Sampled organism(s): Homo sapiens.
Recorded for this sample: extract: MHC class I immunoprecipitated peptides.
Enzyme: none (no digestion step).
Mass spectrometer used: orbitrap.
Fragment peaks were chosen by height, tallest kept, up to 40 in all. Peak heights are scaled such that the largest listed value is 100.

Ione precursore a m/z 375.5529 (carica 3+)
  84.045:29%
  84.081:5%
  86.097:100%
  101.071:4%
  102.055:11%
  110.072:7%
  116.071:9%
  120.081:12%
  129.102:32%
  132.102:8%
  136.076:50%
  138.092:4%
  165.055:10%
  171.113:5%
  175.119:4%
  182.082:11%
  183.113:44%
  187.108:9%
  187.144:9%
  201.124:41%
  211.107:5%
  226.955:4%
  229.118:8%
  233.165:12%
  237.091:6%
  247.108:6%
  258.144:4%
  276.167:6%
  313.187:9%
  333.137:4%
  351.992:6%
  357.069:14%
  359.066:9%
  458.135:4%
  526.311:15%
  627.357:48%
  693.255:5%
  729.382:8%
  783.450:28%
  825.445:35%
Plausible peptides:
1. EVIGVTLHTR (confidence 0.99)
Modifications: none; Chemical formula: C49H85N15O15; Mass error: +1.7 ppm; Bond coverage: 6 of 9; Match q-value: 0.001; Protein: Integrin alpha-3 (ITGA3, P26006); Residues: 721-730; Species: Homo sapiens; Precursor neutral mass: 1123.637 Da; Stretches of unproven order: E1-V2, G4-V5, L7-H8
Peak labels: 84.045 imm. E-H2O, 86.097 imm. L/I, 102.055 a1, 110.072 imm. H, 171.113 int. IG, 175.119 y1, 201.124 a2, 211.107 b2-H2O, 229.118 b2, 258.144 int. GVT, 276.167 y2, 526.311 y4, 627.357 y5, 783.450 y7